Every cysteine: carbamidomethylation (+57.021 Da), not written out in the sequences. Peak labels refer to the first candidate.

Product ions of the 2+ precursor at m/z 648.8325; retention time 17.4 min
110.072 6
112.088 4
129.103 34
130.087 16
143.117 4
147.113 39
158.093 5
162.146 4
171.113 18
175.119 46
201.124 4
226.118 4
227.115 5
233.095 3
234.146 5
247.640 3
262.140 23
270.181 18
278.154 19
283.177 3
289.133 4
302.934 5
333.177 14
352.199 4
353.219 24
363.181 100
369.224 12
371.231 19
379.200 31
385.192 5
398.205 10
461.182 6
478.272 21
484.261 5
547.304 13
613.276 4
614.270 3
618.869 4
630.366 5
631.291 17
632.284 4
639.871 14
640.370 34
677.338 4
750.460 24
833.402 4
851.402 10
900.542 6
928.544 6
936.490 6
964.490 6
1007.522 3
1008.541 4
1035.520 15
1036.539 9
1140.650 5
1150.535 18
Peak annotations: 147.113 y1 +K, 262.140 y2 +D, 333.177 y3 +A, 677.338 b6, 851.402 b8 +SS, 964.490 b9 +L, 1035.520 b10 +A, 129.103 y1-18, 130.087 y1-17, 227.115 b2-17, 936.490 a9, 1007.522 a10, 112.088 R-17 immonium
Shortlist:
  SRFTQGSSLADK 0.90
PTMs: none | Chemical formula: C54H89N17O20 | Share of listed intensity explained: 24% | Cleavages seen: 5 of 11 | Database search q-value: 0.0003 | Protein: Acyl-CoA dehydrogenase (FRAAL3561, Q0RJV6) | Order taken from the database: S1-G6

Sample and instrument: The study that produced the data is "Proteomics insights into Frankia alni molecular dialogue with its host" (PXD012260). The material is from Frankia alni ACN14a. Sample conditions: strain: ACN14a. Digestion enzyme: trypsin. Instrument of acquisition: Q Exactive.